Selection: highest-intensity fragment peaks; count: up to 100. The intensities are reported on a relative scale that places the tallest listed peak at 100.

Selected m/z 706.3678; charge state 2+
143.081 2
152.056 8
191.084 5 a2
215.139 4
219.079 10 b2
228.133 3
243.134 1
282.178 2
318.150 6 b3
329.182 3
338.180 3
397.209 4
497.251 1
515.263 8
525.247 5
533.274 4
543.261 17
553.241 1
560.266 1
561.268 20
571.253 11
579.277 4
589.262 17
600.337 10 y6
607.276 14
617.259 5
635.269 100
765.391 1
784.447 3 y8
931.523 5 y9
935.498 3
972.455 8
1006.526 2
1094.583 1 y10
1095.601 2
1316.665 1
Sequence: SMVYFALPAIDGK - probable
Elemental formula: C66H102N14O18S | Calculated mass: 1410.7217 Da | Bond coverage: 5 of 12 | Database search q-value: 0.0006 | From protein: rRNA biogenesis protein RRP5 (let-716, Q18038) | Location: 352-364 | Observed mass: 1410.721 Da | Stretches of unproven order: S1-M2, A6-L7, P8-K13

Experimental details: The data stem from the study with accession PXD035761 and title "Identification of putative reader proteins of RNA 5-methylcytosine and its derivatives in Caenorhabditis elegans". Sample species: Caenorhabditis elegans. The sample: material: whole worm lysate, RNA bait pulldown; time: gravid adult; medium: NGM plates with E. coli HB101. Enzymatic digestion was performed using trypsin. The instrument in this experiment was Q Exactive. Processing: isotope clusters collapsed and converted to charge 1; other peaks left as measured.